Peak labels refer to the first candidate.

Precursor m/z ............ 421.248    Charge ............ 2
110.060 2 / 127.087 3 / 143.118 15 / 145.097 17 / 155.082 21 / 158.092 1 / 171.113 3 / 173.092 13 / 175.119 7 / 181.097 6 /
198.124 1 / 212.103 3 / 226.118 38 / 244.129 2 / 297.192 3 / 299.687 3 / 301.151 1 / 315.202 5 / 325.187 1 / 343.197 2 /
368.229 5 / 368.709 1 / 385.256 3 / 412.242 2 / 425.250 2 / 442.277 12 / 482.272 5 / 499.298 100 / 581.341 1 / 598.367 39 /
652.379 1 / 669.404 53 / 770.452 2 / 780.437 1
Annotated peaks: 175.119 y1+ +R; 385.256 y3+ +PL; 442.277 y4+ +G; 499.298 y5+ +G; 598.367 y6+ +V; 299.687 y6++; 669.404 y7+ +A; 770.452 y8+ +T; 173.092 b2+ +AT; 244.129 b3+ +A; 343.197 b4+ +V; 158.092 y1-NH3+; 368.229 y3-NH3+; 425.250 y4-NH3+; 482.272 y5-NH3+; 581.341 y6-NH3+; 652.379 y7-NH3+; 155.082 b2-H2O+; 226.118 b3-H2O+; 325.187 b4-H2O+; 145.097 a2+; 315.202 a4+; 412.242 precursor-H2O++; 143.118 internal AV-CO; 171.113 internal AV; 212.103 internal GGP
Peptide matches:
1. ATAVGGPLR (confidence 99%)
Chemical formula: C36H64N12O11 | Calculated monoisotopic mass: 840.4818 Da | Share of listed intensity explained: 95%

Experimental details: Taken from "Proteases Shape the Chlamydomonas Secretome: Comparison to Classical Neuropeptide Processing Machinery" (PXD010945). The sample is from Chlamydomonas reinhardtii. Conditions of this sample: material: soluble secretome of mating gametes; extract: SDS-PAGE gel slice, tryptic digest. Enzyme: trypsin. Instrument: Orbitrap Fusion.